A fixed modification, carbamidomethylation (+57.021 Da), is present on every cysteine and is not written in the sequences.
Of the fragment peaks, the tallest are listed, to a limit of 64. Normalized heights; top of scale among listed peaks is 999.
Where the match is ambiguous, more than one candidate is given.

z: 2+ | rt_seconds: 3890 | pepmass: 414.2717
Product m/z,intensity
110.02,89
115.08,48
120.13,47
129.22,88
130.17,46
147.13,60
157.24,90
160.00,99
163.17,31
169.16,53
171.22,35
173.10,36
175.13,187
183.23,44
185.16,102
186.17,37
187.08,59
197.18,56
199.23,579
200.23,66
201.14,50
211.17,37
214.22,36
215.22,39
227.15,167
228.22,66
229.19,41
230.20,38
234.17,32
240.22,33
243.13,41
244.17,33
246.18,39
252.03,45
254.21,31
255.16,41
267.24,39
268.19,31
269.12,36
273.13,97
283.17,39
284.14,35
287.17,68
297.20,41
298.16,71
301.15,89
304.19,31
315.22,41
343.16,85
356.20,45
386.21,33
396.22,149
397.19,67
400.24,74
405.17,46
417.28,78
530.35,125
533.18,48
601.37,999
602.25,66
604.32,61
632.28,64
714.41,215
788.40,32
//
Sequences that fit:
#1 IIALLER (good)
PTMs: none
Elemental formula: C38H70N10O10
Error: +1.5 ppm
Bonds covered: 6 of 6
Measured neutral mass: 826.529 Da
Assignments:
ion	m/z
y1 +R	175.13
y2 +E	304.19
y3 +L	417.28
y4 +L	530.35
y5 +A	601.37
y5 2+	301.15
y6 +I	714.41
b2 +II	227.15
b3 +A	298.16
y2-NH3	287.17
y3-NH3	400.24
a2	199.23
y5 M+1	602.25

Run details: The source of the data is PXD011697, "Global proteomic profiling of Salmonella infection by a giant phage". Sample from Salmonella phage SPN3US. Sample conditions: material: cells; medium: M9CA medium with glucose. Enzymatic digestion was performed using trypsin. For these measurements the instrument was Orbitrap Fusion Lumos. Expect fragment mass errors of up to 0.5 m/z.